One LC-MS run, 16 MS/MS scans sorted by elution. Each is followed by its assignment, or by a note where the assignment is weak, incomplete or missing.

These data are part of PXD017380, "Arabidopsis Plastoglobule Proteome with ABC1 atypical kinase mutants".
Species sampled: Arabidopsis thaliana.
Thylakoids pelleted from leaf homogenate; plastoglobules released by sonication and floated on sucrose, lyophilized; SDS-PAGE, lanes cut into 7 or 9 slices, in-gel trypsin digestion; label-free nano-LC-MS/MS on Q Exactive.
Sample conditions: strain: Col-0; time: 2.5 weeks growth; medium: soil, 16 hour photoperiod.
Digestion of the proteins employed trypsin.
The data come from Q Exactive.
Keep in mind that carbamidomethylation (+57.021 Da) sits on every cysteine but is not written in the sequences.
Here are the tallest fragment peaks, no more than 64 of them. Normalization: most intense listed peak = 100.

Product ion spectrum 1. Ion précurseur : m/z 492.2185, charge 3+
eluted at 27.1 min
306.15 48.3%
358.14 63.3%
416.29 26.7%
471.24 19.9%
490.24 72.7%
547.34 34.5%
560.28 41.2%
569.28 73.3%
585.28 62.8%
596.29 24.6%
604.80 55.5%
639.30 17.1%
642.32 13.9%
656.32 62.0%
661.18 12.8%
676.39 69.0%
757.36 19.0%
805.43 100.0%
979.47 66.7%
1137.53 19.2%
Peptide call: no confident match

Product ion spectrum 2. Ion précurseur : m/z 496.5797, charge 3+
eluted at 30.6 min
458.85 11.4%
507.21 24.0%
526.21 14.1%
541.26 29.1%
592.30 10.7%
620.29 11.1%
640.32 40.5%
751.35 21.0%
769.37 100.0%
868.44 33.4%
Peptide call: YEVDLVEVCHPK (0.90)
Modifications: only the fixed ones; Molecular formula: C66H102N16O21S; Theoretical neutral mass: 1486.7126 Da; Error: +3.1 ppm; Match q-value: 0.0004
What each peak is:
458.85 11.4% (?)
507.21 24.0% (b4)
526.21 14.1% (int. EVCH)
541.26 29.1% (y4)
592.30 10.7% (a5)
620.29 11.1% (b5)
640.32 40.5% (y5)
751.35 21.0% (y6-H2O)
769.37 100.0% (y6)
868.44 33.4% (y7)

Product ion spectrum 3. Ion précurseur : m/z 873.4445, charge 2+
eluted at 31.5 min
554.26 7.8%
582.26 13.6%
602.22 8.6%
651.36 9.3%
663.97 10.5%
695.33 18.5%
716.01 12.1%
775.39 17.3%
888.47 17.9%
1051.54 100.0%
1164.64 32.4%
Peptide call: VTDEHIYLVVNAGCR (0.90)
Modifications: only the fixed ones; Molecular formula: C75H120N22O24S; Theoretical neutral mass: 1744.8567 Da; Error: +10.2 ppm; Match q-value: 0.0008
What each peak is:
554.26 7.8% (a5)
582.26 13.6% (b5)
602.22 8.6% (?)
651.36 9.3% (?)
663.97 10.5% (?)
695.33 18.5% (b6)
716.01 12.1% (?)
775.39 17.3% (y7)
888.47 17.9% (y8)
1051.54 100.0% (y9)
1164.64 32.4% (y10)

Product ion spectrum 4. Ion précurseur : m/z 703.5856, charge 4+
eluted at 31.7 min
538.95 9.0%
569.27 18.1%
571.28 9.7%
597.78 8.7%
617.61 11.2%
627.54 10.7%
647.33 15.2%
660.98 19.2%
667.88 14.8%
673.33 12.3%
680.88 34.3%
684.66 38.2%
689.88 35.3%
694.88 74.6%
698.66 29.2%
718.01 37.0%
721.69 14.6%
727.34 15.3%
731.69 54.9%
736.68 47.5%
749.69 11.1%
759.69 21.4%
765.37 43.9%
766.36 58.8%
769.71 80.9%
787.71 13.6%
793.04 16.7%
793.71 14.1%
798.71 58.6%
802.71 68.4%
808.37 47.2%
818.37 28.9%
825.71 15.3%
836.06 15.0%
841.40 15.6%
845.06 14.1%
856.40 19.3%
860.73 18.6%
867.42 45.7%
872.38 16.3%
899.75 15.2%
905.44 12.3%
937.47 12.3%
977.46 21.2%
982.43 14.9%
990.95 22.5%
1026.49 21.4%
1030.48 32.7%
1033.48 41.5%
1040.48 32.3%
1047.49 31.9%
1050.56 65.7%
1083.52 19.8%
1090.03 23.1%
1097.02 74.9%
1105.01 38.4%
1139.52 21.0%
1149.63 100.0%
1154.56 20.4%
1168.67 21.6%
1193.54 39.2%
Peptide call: no reliable match

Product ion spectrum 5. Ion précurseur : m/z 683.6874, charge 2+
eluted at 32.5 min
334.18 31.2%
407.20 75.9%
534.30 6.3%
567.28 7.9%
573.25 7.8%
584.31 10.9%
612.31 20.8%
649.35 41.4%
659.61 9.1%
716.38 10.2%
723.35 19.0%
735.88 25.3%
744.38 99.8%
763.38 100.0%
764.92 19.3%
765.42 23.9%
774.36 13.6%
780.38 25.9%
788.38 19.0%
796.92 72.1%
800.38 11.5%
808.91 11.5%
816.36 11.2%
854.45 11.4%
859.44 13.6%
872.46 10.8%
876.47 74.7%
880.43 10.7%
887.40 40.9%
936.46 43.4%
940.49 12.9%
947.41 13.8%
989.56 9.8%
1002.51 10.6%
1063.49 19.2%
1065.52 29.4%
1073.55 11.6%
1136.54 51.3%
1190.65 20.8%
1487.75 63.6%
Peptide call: no confident match

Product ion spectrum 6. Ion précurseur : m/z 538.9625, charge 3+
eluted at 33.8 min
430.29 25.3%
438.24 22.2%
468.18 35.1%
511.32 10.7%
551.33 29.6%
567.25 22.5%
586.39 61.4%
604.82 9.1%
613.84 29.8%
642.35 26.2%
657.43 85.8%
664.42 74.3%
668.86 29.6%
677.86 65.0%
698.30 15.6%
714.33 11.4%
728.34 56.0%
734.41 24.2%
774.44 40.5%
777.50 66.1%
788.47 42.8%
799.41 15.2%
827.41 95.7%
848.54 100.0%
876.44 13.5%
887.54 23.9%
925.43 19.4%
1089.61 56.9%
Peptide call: FIAGHSDVMAGVLAVK (0.99)
Modifications: none; Molecular formula: C73H119N19O20S; Theoretical neutral mass: 1613.8599 Da; Error: +3.5 ppm; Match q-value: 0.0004
What each peak is:
430.29 25.3% (?)
438.24 22.2% (?)
468.18 35.1% (?)
511.32 10.7% (?)
551.33 29.6% (?)
567.25 22.5% (?)
586.39 61.4% (y6)
604.82 9.1% (y12-H2O 2+)
613.84 29.8% (y12 2+)
642.35 26.2% (y13 2+)
657.43 85.8% (y7)
664.42 74.3% (?)
668.86 29.6% (y14-H2O 2+)
677.86 65.0% (y14 2+)
698.30 15.6% (?)
714.33 11.4% (?)
728.34 56.0% (b7)
734.41 24.2% (y15 2+)
774.44 40.5% (?)
777.50 66.1% (?)
788.47 42.8% (y8)
799.41 15.2% (a8)
827.41 95.7% (b8)
848.54 100.0% (?)
876.44 13.5% (?)
887.54 23.9% (y9)
925.43 19.4% (?)
1089.61 56.9% (y11)

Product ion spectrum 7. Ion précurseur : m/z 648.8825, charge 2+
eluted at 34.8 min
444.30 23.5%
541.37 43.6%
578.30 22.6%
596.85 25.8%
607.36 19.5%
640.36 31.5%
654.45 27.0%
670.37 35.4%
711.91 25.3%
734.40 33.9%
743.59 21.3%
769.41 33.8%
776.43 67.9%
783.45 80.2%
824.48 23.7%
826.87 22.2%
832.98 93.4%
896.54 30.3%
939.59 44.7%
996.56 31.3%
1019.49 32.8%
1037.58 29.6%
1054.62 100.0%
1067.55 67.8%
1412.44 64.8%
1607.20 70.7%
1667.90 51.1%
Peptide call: NKDGIDIPALLK (0.90)
Modifications: none; Molecular formula: C58H101N15O18; Theoretical neutral mass: 1295.7449 Da; Error: +4.3 ppm; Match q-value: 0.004
What each peak is:
444.30 23.5% (?)
541.37 43.6% (y5)
578.30 22.6% (?)
596.85 25.8% (?)
607.36 19.5% (?)
640.36 31.5% (prec-NH3 2+)
654.45 27.0% (y6)
670.37 35.4% (?)
711.91 25.3% (?)
734.40 33.9% (?)
743.59 21.3% (?)
769.41 33.8% (?)
776.43 67.9% (?)
783.45 80.2% (?)
824.48 23.7% (?)
826.87 22.2% (?)
832.98 93.4% (?)
896.54 30.3% (?)
939.59 44.7% (y9)
996.56 31.3% (?)
1019.49 32.8% (?)
1037.58 29.6% (b10)
1054.62 100.0% (y10)
1067.55 67.8% (?)
1412.44 64.8% (?)
1607.20 70.7% (?)
1667.90 51.1% (?)

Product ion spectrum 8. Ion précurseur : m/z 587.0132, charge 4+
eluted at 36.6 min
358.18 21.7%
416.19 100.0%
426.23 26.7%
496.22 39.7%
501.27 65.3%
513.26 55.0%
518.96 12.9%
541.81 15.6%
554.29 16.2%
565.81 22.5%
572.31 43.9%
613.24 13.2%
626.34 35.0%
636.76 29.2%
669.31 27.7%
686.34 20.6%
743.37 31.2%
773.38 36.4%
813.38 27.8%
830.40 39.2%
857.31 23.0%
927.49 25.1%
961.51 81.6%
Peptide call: unknown

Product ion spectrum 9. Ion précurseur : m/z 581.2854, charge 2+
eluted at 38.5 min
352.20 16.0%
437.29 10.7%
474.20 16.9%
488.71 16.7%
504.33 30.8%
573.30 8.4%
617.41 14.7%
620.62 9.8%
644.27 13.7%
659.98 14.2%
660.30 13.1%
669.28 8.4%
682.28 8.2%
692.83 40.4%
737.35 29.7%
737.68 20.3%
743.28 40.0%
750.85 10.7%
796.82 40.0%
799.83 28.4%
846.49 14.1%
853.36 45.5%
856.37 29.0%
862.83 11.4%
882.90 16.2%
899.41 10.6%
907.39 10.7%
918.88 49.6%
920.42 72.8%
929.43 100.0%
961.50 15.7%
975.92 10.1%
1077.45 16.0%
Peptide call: unknown

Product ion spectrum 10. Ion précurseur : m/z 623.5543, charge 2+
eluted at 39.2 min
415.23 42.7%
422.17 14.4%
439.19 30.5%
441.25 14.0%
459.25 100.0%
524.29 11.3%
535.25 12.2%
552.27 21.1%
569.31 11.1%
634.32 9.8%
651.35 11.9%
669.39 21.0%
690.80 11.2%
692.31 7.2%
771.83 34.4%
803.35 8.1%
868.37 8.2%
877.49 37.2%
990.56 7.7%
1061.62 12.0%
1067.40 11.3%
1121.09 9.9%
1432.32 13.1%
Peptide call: no peptide assigned

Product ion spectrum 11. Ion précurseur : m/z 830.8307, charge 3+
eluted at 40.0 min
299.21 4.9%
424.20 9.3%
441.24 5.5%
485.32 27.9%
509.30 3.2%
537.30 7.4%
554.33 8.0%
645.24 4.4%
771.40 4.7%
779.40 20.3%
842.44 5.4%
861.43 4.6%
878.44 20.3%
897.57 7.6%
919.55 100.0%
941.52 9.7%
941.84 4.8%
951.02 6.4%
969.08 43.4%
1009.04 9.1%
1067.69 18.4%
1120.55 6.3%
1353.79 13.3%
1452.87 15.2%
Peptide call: no confident match

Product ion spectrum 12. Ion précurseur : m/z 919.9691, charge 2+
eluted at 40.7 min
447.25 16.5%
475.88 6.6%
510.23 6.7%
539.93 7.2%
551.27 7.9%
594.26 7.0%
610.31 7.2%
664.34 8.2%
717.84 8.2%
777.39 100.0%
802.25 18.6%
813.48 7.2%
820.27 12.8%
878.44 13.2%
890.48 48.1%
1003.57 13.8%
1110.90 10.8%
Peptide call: ADAVTYNTLISGLSNSGR (0.60)
What each peak is:
447.25 16.5% (?)
475.88 6.6% (?)
510.23 6.7% (?)
539.93 7.2% (?)
551.27 7.9% (?)
594.26 7.0% (?)
610.31 7.2% (?)
664.34 8.2% (?)
717.84 8.2% (?)
777.39 100.0% (y8)
802.25 18.6% (?)
813.48 7.2% (?)
820.27 12.8% (?)
878.44 13.2% (?)
890.48 48.1% (y9)
1003.57 13.8% (y10)
1110.90 10.8% (?)

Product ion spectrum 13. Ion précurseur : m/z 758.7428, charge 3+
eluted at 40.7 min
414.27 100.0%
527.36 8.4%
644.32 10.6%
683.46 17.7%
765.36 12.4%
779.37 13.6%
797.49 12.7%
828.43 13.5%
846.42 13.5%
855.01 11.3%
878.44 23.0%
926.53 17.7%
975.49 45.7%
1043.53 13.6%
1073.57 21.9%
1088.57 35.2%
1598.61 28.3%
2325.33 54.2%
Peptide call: TTDGKPFVELLM(ox)ENGVIPGIK (0.90)
Modifications: oxidation on M12; Molecular formula: C102H168N24O32S; Theoretical neutral mass: 2273.1977 Da; Error: +3.9 ppm; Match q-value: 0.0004
What each peak is:
414.27 100.0% (y4)
527.36 8.4% (y5)
644.32 10.6% (?)
683.46 17.7% (y7)
765.36 12.4% (?)
779.37 13.6% (?)
797.49 12.7% (y8)
828.43 13.5% (b8-H2O)
846.42 13.5% (b8)
855.01 11.3% (?)
878.44 23.0% (?)
926.53 17.7% (y9)
975.49 45.7% (b9)
1043.53 13.6% (?)
1073.57 21.9% (y10)
1088.57 35.2% (b10)
1598.61 28.3% (?)
2325.33 54.2% (?)

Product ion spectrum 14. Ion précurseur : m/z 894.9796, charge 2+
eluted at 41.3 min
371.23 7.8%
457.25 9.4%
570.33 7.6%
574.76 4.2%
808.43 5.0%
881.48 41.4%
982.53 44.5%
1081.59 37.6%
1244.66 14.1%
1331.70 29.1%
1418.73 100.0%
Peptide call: SALVSSYVTPVDLFYK (0.90)
Modifications: none; Molecular formula: C85H129N17O25; Theoretical neutral mass: 1787.9346 Da; Error: +5.6 ppm; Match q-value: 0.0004
What each peak is:
371.23 7.8% (b4)
457.25 9.4% (?)
570.33 7.6% (y4)
574.76 4.2% (?)
808.43 5.0% (?)
881.48 41.4% (y7)
982.53 44.5% (y8)
1081.59 37.6% (y9)
1244.66 14.1% (y10)
1331.70 29.1% (y11)
1418.73 100.0% (y12)

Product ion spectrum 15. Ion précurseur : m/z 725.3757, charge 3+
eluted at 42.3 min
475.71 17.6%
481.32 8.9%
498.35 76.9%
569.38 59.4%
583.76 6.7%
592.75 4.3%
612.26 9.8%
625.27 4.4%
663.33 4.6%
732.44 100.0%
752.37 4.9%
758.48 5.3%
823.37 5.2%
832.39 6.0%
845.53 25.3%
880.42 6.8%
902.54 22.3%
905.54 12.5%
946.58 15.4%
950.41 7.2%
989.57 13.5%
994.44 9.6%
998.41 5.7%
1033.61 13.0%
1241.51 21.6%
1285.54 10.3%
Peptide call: unidentified

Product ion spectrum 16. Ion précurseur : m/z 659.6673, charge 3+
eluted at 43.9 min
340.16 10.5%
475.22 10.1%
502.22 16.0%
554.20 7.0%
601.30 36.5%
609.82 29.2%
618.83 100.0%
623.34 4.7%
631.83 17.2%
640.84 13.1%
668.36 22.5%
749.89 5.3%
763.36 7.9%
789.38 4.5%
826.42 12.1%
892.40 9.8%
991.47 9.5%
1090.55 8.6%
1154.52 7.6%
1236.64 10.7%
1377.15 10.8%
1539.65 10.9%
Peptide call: no confident match